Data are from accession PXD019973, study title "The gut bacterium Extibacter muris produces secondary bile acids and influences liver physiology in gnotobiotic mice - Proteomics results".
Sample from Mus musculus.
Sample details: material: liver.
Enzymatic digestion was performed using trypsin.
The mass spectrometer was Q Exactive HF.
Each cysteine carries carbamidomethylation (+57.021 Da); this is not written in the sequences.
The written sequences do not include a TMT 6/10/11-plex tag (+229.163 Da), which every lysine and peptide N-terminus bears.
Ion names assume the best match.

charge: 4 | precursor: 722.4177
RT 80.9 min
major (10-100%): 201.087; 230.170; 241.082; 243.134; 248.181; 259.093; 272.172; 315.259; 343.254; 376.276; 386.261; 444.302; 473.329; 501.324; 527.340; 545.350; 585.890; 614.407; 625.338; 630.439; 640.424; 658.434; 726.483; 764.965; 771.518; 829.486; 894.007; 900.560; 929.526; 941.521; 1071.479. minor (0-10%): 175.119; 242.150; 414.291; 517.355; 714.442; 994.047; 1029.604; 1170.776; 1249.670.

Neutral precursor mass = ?
2885.642 Da, the result of (m/z minus 1.00728) times 4.

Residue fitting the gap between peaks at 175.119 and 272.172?
The match is proline (P): gap 97.053, residue mass 97.053.

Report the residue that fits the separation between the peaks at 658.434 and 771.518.
The two peaks differ by 113.084; this matches leucine or isoleucine (L/I), residue mass 113.084.

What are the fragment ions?
175.12: y1
201.09: internal-EA
230.17: tag ion
241.08: internal-EE-H2O
243.13: internal-IE
259.09: internal-EE
272.17: y2
315.26: a1
343.25: b1
444.30: b2
517.36: a3
527.34: b3-H2O
545.35: b3
585.89: y6++
630.44: a4
640.42: b4-H2O
658.43: b4
714.44: y8++
726.48: y4
764.97: y9++
771.52: b5
829.49: y10++
894.01: y11++
900.56: b6
929.53: y12++
994.05: y13++
1029.60: b7
1170.78: y6

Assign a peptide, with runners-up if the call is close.
LTTIIEEAEETQESKPKPR
Chance of being right: 99%